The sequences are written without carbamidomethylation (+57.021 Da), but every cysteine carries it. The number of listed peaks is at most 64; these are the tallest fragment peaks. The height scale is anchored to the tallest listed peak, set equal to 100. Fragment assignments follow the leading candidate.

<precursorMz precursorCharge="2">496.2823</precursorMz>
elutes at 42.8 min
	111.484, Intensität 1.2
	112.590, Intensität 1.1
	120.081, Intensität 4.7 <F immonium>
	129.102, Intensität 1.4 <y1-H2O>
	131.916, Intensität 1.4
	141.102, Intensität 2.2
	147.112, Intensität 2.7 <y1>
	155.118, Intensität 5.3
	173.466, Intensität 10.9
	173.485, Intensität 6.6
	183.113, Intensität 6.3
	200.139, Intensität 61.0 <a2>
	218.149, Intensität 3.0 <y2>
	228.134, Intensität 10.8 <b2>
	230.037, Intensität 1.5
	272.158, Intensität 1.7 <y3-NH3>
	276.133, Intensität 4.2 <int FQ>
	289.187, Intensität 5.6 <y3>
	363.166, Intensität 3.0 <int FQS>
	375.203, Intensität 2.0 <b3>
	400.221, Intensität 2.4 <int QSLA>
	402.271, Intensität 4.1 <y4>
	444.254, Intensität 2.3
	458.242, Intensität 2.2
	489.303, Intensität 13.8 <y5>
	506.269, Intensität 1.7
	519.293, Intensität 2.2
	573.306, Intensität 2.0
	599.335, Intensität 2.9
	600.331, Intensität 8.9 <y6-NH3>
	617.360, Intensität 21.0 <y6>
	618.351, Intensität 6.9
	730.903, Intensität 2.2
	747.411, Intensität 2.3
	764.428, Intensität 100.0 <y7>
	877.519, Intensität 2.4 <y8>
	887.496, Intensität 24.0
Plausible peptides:
* NIFQSLAAK, firm, 99%
PTMs: none
Chemical formula: C45H74N12O13
Calculated mass: 990.5498 Da
Intensity explained: 75%
Taxon: Schizosaccharomyces japonicus
Precursor neutral mass: 990.550 Da
Residues whose order the peaks leave open: none

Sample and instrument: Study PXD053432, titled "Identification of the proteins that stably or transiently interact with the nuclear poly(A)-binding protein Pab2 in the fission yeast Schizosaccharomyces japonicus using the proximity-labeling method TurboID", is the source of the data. Sample organism: Schizosaccharomyces japonicus. The study asks which proteins stably or transiently associate with the nuclear poly(A)-binding protein Pab2 in fission yeast Schizosaccharomyces japonicus, as part of work on Pab2's role in centromeric heterochromatin. Biotinylated proteins from a strain expressing Pab2-TurboID were compared with those from the untagged parental strain. Cells lysed in RIPA buffer; biotinylated proteins captured on streptavidin beads, trypsin-digested, desalted on SOLAµ plates; label-free nanoLC-MS/MS (Easy-nLC 1200, 60-min C18 gradient) on Orbitrap Fusion; MaxQuant search. The sample: material: vegetative cells; genotype: Pab2-TurboID fusion; treatment: bait: Pab2-TurboID proximity labeling; extract: streptavidin enrichment of biotinylated proteins. The protein sample was treated with trypsin for digestion. For these measurements the instrument was Orbitrap Fusion and fragmentation was done by HCD.